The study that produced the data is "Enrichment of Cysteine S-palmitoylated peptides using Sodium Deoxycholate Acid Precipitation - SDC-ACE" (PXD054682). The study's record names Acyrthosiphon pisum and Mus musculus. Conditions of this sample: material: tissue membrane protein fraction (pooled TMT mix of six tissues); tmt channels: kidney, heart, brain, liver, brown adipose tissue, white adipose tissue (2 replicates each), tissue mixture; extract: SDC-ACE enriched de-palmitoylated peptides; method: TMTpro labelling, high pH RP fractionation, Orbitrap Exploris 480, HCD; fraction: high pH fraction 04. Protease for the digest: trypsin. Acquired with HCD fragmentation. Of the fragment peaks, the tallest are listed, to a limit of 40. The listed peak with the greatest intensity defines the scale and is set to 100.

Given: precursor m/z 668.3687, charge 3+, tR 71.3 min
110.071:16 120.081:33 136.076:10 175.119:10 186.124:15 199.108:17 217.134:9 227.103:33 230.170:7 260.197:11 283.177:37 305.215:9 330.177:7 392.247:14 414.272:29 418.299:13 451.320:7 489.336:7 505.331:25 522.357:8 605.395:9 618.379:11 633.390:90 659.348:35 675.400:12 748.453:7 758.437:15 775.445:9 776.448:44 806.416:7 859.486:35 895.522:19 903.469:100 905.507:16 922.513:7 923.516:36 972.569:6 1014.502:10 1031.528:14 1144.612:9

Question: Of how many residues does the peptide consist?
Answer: It has 15 residues.

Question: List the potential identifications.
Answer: (tmtpro)-SLQPEIQPFPQTASR, 99%

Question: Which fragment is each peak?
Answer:
120.081	imm(F)
175.119	y1
199.108	int. PE-28
227.103	int. PE
305.215	intact tag
330.177	y6^2
392.247	b1
505.331	b2
605.395	a3
633.390	b3
659.348	y6
806.416	y7
859.486	b5
903.469	y8
972.569	b6
1014.502	y9-17
1031.528	y9
1144.612	y10

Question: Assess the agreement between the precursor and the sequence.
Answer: The theoretical value, m/z 668.3676, yields a relative error of +1.7 ppm.

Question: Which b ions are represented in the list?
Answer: b1, b2, b3, b5 and b6.

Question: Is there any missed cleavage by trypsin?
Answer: Missed cleavages: none.

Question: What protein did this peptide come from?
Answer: Histidine-rich glycoprotein (Hrg, Q9ESB3, Mus musculus), residues 488 to 502.